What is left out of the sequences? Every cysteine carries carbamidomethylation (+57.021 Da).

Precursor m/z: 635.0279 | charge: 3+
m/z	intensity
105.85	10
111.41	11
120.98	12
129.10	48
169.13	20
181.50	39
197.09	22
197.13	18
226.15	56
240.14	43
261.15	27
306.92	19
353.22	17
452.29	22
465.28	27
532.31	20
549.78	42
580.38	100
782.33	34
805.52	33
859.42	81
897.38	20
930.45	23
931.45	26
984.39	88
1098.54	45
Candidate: KPVVGVPKPAAPDDTGINK
Assignment confidence: high, 90%
Mods: none
Chemical formula: C85H143N23O26
Calculated monoisotopic mass: 1902.0575 Da
Error: +2.3 ppm
Matched intensity: 66%
Source protein: Microneme protein, putative (TGME49_208730, S8GKM2)
Position in protein: 428-446
Organism: Toxoplasma gondii
Order taken from the database: K1-P2, V3-V6, P7-K8, P9-A10, P12-D14, T15-I17, N18-K19
Peak labels:
261.15  y(2)
532.31  y(5)
859.42  y(8)
930.45  y(9)
1098.54  y(11)
549.78  y(11)²⁺
226.15  b(2)
580.38  b(6)
129.10  y(1)-H2O
169.13  int(PV-CO)
197.13  int(PV)
240.14  int(PAA)
452.29  int(PVVGV)
465.28  int(PKPAA)
931.45  y(9)+i

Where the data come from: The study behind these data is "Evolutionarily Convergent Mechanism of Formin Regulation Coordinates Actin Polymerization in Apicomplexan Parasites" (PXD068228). Origin (species): Toxoplasma gondii ME49. Recorded for this sample: strain: ME49; extract: in-gel tryptic digest. The peptides come from proteins digested with trypsin. MS/MS acquired on Orbitrap Eclipse.